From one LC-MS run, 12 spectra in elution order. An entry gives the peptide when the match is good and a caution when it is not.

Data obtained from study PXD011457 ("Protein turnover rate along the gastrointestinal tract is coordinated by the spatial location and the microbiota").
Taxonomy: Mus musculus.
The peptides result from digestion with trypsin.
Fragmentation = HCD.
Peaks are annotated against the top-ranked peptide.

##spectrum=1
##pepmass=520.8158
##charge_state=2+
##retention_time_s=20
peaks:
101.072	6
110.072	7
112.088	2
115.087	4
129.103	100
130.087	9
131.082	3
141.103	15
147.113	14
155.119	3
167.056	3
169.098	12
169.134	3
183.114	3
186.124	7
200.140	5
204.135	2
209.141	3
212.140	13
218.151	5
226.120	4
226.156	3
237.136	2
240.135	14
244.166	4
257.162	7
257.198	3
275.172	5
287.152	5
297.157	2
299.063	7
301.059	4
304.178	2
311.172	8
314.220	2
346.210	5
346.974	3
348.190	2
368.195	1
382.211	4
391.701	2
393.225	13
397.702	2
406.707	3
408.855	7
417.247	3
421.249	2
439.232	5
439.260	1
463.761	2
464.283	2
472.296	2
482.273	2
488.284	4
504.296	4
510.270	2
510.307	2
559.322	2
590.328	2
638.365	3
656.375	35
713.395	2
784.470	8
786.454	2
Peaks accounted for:
- y1, 147.113
- y2, 218.151
- y3, 275.172
- y4, 346.210
- y5, 417.247
- y6, 488.284
- y7, 559.322
- y8, 656.375
- y9, 784.470
- b2, 257.162
- y1-H2O, 129.103
- y1-NH3, 130.087
- y2-H2O, 200.140
- b2-NH3, 240.135
- a1, 101.072
- internal-PAAA, 311.172
- internal-PAAAA, 382.211
- internal-PAAAAG, 439.232
Candidate peptides:
1. (+57.02)-AKKPAAAAGAK (prob. 0.70)
2. other (prob. 0.30)

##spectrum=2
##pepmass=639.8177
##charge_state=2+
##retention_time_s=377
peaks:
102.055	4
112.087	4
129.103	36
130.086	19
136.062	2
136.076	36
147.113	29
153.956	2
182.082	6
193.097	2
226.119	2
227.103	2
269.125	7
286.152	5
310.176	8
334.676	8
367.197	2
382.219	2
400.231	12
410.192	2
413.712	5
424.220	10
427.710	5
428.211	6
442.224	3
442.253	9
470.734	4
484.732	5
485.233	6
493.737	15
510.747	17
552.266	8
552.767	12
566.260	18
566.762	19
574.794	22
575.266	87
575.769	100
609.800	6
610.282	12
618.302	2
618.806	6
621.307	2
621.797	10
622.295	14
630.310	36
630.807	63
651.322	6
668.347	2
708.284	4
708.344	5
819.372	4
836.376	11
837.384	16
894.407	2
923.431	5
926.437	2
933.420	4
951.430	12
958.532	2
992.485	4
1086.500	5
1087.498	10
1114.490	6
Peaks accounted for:
- y1, 147.113
- y2, 310.176
- y3, 367.197
- y4, 424.220
- y6, 610.282
- y8, 836.376
- y9, 992.485
- y10^2, 574.794
- b2, 286.152
- b3, 442.253
- b5, 668.347
- b5^2, 334.676
- b7^2, 427.710
- b9^2, 484.732
- b10^2, 566.260
- y1-H2O, 129.103
- y1-NH3, 130.086
- b2-NH3, 269.125
- b5-NH3, 651.322
- b6-NH3, 708.344
- b7-NH3, 837.384
- b8-NH3, 894.407
- b9-NH3, 951.430
- b10-NH3, 1114.490
- a1, 102.055
- precursor-H2O^2, 630.310
- precursor-NH3^2, 630.807
- internal-PE, 227.103
- imm(R-NH3), 112.087
- imm(Y), 136.076
- b7^2 iso1, 428.211
- b9^2 iso1, 485.233
- b10^2 iso1, 566.762
Candidate peptides:
1. ERRPEGEGGYK selected as M+1 (prob. 0.99)

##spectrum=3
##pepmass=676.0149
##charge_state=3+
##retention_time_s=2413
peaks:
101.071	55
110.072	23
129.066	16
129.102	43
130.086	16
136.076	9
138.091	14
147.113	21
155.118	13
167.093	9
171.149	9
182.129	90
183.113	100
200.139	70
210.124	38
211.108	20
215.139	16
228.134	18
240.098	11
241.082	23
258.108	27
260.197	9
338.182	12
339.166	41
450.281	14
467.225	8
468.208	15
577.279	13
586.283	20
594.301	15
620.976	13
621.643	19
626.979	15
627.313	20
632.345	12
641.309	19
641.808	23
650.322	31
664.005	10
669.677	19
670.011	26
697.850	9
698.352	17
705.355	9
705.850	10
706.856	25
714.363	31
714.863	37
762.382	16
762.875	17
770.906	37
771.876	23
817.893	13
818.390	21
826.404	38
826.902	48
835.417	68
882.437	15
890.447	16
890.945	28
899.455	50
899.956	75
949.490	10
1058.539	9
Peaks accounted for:
- y1, 147.113
- y3^2, 167.093
- y12^2, 714.363
- y13^2, 770.906
- y14^2, 835.417
- y15^2, 899.455
- b2, 228.134
- y1-H2O, 129.102
- y1-NH3, 130.086
- y9-NH3, 1058.539
- y12-H2O^2, 705.355
- y12-NH3^2, 705.850
- y13-NH3^2, 762.382
- y15-H2O^2, 890.447
- y15-NH3^2, 890.945
- b2-H2O, 210.124
- b2-NH3, 211.108
- b3-H2O, 338.182
- b3-NH3, 339.166
- b4-H2O, 467.225
- b4-NH3, 468.208
- a1, 101.071
- a2, 200.139
- precursor-H2O^3, 669.677
- precursor-NH3^3, 670.011
- internal-QE-H2O, 240.098
- internal-QE, 258.108
- imm(H), 110.072
- y12^2 iso1, 714.863
- y15^2 iso1, 899.956
Candidate peptides:
1. QVQEIQSHMGRLERADK selected as M+1 (prob. 0.99)

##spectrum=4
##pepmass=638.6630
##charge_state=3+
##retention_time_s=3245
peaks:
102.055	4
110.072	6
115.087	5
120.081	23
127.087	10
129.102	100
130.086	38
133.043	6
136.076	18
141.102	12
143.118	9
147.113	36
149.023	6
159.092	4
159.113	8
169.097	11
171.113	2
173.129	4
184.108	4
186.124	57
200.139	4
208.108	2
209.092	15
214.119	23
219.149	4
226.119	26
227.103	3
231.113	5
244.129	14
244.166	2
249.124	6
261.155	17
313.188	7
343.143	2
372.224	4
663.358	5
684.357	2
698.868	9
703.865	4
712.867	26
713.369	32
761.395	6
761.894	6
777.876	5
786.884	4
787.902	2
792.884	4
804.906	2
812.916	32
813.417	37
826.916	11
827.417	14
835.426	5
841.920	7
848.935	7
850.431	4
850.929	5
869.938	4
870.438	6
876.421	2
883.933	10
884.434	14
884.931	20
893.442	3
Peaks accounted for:
- y1, 147.113
- y2, 261.155
- y14^2, 850.431
- b2, 214.119
- b3, 313.188
- b6, 761.395
- b11^2, 684.357
- b12^2, 712.867
- b14^2, 826.916
- b15^2, 883.933
- y1-H2O, 129.102
- y1-NH3, 130.086
- y2-NH3, 244.129
- y14-NH3^2, 841.920
- b12-H2O^2, 703.865
- a2, 186.124
- internal-PMN, 343.143
- imm(E), 102.055
- imm(Y), 136.076
- b12^2 iso1, 713.369
- b14^2 iso1, 827.417
- y14^2 iso1, 850.929
- b15^2 iso1, 884.434
- b15^2 iso2, 884.931
Candidate peptides:
1. NVVYERVRTYSGPMNK selected as M+1 (prob. 0.90)

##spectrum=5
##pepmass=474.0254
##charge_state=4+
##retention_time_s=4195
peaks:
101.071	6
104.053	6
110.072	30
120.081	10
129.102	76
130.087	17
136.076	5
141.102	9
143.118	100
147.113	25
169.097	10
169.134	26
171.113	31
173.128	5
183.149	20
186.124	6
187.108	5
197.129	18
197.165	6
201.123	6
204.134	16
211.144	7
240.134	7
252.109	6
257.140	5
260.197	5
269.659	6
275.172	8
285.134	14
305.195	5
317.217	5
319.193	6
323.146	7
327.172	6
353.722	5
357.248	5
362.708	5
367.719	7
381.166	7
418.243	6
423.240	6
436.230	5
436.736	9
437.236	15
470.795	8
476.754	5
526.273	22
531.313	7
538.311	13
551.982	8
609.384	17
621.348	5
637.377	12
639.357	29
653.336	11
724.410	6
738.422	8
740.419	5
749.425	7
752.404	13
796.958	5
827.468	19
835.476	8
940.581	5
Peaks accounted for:
- y1, 147.113
- y2, 204.134
- y3, 317.217
- y5, 531.313
- y9, 940.581
- y9^2, 470.795
- b2, 285.134
- b8^2, 476.754
- y1-H2O, 129.102
- y1-NH3, 130.087
- y2-H2O, 186.124
- y2-NH3, 187.108
- b3-H2O, 381.166
- a2, 257.140
- imm(Q), 101.071
- imm(H), 110.072
- imm(F), 120.081
Candidate peptides:
1. HFNSQKPIPAIKDVIGK selected as M+1 (prob. 0.90)

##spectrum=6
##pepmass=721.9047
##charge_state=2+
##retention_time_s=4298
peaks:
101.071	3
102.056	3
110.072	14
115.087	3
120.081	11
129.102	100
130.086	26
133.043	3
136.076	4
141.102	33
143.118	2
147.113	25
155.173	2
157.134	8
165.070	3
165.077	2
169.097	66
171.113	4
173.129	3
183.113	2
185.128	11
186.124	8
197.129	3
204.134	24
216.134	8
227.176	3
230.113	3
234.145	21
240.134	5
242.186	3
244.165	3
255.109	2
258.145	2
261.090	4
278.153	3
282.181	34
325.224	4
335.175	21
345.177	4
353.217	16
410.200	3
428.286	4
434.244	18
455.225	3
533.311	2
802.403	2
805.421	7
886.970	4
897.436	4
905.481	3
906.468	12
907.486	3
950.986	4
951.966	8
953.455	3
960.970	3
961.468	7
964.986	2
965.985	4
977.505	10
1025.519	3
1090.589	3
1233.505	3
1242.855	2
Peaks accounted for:
- y1, 147.113
- y2, 335.175
- y3, 434.244
- y4, 533.311
- y7, 805.421
- y8, 906.468
- y9, 977.505
- y10, 1090.589
- b2, 185.128
- b3, 282.181
- b4, 353.217
- y1-H2O, 129.102
- y1-NH3, 130.086
- a2, 157.134
- a4, 325.224
- internal-ATG, 230.113
- internal-APA, 240.134
Candidate peptides:
1. LAPALATGNTVVM(+57.02)K (prob. 0.45)
2. LAPALATGNTVVMK(+57.02) (prob. 0.30)
3. other (prob. 0.25)
Localization is not certain.

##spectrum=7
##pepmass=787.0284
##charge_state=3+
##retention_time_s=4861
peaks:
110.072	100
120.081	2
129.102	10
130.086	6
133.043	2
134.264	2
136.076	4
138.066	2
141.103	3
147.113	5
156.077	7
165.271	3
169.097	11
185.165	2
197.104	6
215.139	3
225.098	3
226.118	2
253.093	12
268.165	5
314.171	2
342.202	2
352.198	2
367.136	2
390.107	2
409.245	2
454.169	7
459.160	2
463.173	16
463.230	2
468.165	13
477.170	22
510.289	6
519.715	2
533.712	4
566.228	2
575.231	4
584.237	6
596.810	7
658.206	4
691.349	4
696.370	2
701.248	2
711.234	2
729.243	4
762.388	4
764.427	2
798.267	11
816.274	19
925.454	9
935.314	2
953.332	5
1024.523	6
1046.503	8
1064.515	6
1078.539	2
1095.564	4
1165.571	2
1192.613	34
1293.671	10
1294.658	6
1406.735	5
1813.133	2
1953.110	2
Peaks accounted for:
- y1, 147.113
- y5, 691.349
- y6, 762.388
- y7, 925.454
- y7^2, 463.230
- y8, 1024.523
- y9, 1095.564
- y10, 1192.613
- y10^2, 596.810
- y11, 1293.671
- y12, 1406.735
- b2, 253.093
- b3, 367.136
- b5, 658.206
- b6, 729.243
- b7, 816.274
- b8, 953.332
- b8^2, 477.170
- b9^2, 533.712
- b10^2, 584.237
- y1-H2O, 129.102
- y1-NH3, 130.086
- y9-NH3, 1078.539
- b6-H2O, 711.234
- b7-H2O, 798.267
- b8-H2O^2, 468.165
- b10-H2O^2, 575.231
- a2, 225.098
- a6, 701.248
- internal-PA-CO, 141.103
- internal-PA, 169.097
- internal-LT, 215.139
- internal-PAV, 268.165
- internal-HLT, 352.198
- internal-N(+0.98)NC(+57.02), 390.107
- imm(H), 110.072
- imm(C(cam)), 133.043
- imm(Y), 136.076
Candidate peptides:
1. HN(+0.98)NC(+57.02)MASHLTPAVYARLC(+57.02)DK (prob. 0.98)

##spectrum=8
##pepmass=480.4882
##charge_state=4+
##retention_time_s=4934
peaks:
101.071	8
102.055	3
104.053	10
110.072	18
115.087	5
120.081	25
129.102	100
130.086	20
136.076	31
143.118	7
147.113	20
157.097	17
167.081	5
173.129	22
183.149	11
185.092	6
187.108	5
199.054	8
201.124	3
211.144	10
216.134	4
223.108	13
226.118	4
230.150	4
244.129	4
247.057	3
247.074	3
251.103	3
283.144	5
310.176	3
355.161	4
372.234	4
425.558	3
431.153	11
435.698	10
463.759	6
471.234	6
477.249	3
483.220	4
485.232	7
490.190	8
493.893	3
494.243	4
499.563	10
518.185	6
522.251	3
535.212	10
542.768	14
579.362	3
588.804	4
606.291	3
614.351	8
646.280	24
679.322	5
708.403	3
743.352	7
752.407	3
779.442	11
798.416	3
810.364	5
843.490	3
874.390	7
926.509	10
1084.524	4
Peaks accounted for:
- y1, 147.113
- y2, 310.176
- y4, 579.362
- y5, 708.403
- y6, 779.442
- y7, 926.509
- y7^2, 463.759
- y9^2, 588.804
- b3, 431.153
- b4, 518.185
- b5, 646.280
- b12^3, 499.563
- y1-H2O, 129.102
- y1-NH3, 130.086
- a2, 247.057
- a4, 490.190
- internal-RSK, 372.234
- imm(E), 102.055
- imm(M), 104.053
- imm(F), 120.081
- imm(Y), 136.076
Candidate peptides:
1. C(+39.99)MRSKPSYFAERLYK (prob. 0.70)
2. other (prob. 0.30)

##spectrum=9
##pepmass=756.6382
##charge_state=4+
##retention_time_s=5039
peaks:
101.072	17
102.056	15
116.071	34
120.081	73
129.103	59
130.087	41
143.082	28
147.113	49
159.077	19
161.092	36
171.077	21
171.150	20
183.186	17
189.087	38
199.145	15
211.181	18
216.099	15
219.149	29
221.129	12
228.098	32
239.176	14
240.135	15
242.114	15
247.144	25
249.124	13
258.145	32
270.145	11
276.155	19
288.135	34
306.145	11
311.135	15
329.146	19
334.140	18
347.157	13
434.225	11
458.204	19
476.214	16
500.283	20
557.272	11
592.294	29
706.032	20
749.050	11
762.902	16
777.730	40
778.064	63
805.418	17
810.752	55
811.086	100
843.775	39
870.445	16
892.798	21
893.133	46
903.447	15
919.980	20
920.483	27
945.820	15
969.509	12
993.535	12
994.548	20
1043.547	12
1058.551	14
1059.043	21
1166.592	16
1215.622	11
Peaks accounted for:
- y1, 147.113
- y2, 276.155
- y4, 434.225
- y6, 592.294
- y9, 903.447
- y20^2, 1058.551
- y20^3, 706.032
- y22^3, 777.730
- y23^2, 1215.622
- y23^3, 810.752
- y24^3, 843.775
- y25^3, 892.798
- b2, 189.087
- b4, 347.157
- b23^3, 811.086
- y1-H2O, 129.103
- y1-NH3, 130.087
- y2-H2O, 258.145
- y6-NH3^2, 288.135
- y11-H2O^2, 557.272
- b2-H2O, 171.077
- b3-H2O, 228.098
- b4-H2O, 329.146
- b5-H2O, 476.214
- a2, 161.092
- internal-TG, 159.077
- internal-VV-CO, 171.150
- internal-VV, 199.145
- internal-SQ, 216.099
- internal-FV-CO, 219.149
- internal-TF-CO, 221.129
- internal-FV, 247.144
- internal-TF, 249.124
- internal-GTF, 306.145
- imm(Q), 101.072
- imm(E), 102.056
- imm(F), 120.081
- y22^3 iso1, 778.064
- y25^3 iso1, 893.133
- y20^2 iso1, 1059.043
Candidate peptides:
1. STGTFVVSQPLNYRGGARVEPVDASGTEK selected as M+1 (prob. 0.90)

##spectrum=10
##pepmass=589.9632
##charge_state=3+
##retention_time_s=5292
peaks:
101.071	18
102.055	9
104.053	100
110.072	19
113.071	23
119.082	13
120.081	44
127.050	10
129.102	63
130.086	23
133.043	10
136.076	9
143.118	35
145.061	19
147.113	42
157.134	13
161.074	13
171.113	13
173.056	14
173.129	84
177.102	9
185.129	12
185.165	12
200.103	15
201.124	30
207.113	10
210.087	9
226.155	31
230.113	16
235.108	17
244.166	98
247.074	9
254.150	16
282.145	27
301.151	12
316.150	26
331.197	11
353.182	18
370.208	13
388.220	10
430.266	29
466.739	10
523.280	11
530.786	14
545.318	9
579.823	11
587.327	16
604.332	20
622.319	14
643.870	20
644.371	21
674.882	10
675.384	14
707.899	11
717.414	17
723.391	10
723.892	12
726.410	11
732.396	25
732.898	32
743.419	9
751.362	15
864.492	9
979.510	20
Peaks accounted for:
- y1, 147.113
- y2, 244.166
- y3, 331.197
- y4, 388.220
- y6, 622.319
- y7, 751.362
- y12^2, 674.882
- y13^2, 732.396
- b2, 173.056
- y1-H2O, 129.102
- y1-NH3, 130.086
- y2-H2O, 226.155
- y4-H2O, 370.208
- y13-H2O^2, 723.391
- a2, 145.061
- internal-DTV, 316.150
- imm(E), 102.055
- imm(M), 104.053
- imm(F), 120.081
- y12^2 iso1, 675.384
- y13-H2O^2 iso1, 723.892
- y13^2 iso1, 732.898
Candidate peptides:
1. DGMDTVRKIESFGSPK selected as M+1 (prob. 0.99)

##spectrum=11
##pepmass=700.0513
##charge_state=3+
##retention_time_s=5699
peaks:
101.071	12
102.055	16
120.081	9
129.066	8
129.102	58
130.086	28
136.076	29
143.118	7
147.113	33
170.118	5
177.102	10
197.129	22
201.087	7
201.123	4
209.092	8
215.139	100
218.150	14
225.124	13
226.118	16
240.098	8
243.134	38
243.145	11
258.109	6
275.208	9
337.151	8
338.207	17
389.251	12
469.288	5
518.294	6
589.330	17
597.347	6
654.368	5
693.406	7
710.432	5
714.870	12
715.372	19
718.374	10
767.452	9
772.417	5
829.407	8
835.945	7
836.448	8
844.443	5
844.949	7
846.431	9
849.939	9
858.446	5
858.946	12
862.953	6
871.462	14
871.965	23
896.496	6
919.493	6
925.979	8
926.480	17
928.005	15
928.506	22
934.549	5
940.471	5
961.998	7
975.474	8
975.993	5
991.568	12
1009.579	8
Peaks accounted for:
- y1, 147.113
- y2, 275.208
- y3, 389.251
- y4, 518.294
- y5, 589.330
- y6, 718.374
- y7, 846.431
- y8, 975.474
- y14^2, 835.945
- y15^2, 871.462
- y16^2, 928.005
- b2, 243.134
- b9, 1009.579
- y1-H2O, 129.102
- y1-NH3, 130.086
- y7-NH3, 829.407
- y15-NH3^2, 862.953
- y16-NH3^2, 919.493
- b2-H2O, 225.124
- b3-H2O, 338.207
- b6-H2O, 693.406
- b8-H2O, 934.549
- b9-H2O, 991.568
- a1, 102.055
- a2, 215.139
- internal-EA, 201.087
- internal-EQ-H2O, 240.098
- internal-NK, 243.145
- internal-EQ, 258.109
- internal-LAQR, 469.288
- imm(Q), 101.071
- y14^2 iso1, 836.448
- y15^2 iso1, 871.965
- y16^2 iso1, 928.506
Candidate peptides:
1. ELLAQRLQGLEQEAENKK selected as M+1 (prob. 0.99)

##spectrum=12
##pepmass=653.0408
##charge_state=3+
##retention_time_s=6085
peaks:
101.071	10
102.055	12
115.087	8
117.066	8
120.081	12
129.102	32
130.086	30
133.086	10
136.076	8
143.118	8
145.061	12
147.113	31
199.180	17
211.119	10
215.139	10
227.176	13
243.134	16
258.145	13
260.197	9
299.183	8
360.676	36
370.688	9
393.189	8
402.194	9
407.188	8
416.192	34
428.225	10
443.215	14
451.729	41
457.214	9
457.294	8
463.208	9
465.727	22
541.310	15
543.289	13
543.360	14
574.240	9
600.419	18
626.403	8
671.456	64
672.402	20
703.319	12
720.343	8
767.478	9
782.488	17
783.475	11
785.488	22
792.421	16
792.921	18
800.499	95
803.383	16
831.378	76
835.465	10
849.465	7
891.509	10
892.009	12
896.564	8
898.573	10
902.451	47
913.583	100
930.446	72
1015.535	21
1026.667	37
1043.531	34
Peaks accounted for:
- y1, 147.113
- y2, 260.197
- y5, 600.419
- y6, 671.456
- y7, 800.499
- y8, 913.583
- y8^2, 457.294
- y9, 1026.667
- b2, 145.061
- b3, 258.145
- b5, 543.289
- b6, 703.319
- b7, 831.378
- b7^2, 416.192
- b8, 930.446
- b8^2, 465.727
- b9, 1043.531
- b14^2, 792.421
- y1-H2O, 129.102
- y1-NH3, 130.086
- y7-H2O, 782.488
- y7-NH3, 783.475
- y8-NH3, 896.564
- b7-H2O^2, 407.188
- b8-NH3^2, 457.214
- a2, 117.066
- a7, 803.383
- a8, 902.451
- a9, 1015.535
- internal-LL-CO, 199.180
- internal-LE-CO, 215.139
- internal-LL, 227.176
- internal-LE, 243.134
- internal-AAR, 299.183
- internal-EAAR, 428.225
- internal-ERC(+57.02)Q, 574.240
- imm(Q), 101.071
- imm(E), 102.055
- b14^2 iso1, 792.921
Candidate peptides:
1. SGLERC(+57.02)QVLLEAARIIK selected as M+1 (prob. 0.99)